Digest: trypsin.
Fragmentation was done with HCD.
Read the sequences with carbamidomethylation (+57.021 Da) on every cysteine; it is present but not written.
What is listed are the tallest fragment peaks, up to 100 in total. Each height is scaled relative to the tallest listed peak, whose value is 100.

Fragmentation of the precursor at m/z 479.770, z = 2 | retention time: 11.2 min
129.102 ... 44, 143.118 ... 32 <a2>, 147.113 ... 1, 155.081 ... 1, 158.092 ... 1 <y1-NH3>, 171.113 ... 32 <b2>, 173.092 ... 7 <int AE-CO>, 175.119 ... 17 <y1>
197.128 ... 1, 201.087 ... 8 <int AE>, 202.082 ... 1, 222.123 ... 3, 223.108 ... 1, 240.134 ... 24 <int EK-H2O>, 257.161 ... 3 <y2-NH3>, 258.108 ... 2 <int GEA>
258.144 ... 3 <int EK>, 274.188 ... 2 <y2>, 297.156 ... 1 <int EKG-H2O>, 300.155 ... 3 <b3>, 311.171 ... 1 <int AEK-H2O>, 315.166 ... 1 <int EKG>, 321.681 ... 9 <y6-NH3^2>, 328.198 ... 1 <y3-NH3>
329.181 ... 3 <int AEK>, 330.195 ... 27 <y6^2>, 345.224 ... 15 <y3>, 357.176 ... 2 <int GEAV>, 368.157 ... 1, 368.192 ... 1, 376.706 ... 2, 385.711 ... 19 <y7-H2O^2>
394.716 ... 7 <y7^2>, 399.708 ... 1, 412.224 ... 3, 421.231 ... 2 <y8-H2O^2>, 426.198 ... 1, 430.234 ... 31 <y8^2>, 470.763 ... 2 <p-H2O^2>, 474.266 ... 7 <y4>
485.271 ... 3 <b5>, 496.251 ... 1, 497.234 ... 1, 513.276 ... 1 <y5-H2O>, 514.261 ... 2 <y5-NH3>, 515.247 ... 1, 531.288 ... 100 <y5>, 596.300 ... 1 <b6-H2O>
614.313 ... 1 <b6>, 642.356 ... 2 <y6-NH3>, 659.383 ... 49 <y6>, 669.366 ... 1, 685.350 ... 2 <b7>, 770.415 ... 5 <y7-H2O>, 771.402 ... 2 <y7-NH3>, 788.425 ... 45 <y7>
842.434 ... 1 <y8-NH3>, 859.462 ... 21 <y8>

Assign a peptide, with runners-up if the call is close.
VAEKGEAVR (near certain, 99%)

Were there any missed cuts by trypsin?
Missed after K4; count 1.

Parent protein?
Testis-specific basic protein Y 1 (VCY, O14598), residues 38 to 46.

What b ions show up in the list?
b2, b3, b5, b6 and b7.

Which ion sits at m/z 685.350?
At m/z 685.350: b7, corresponding to the first 7 residues (VAEKGEA), charge 1+.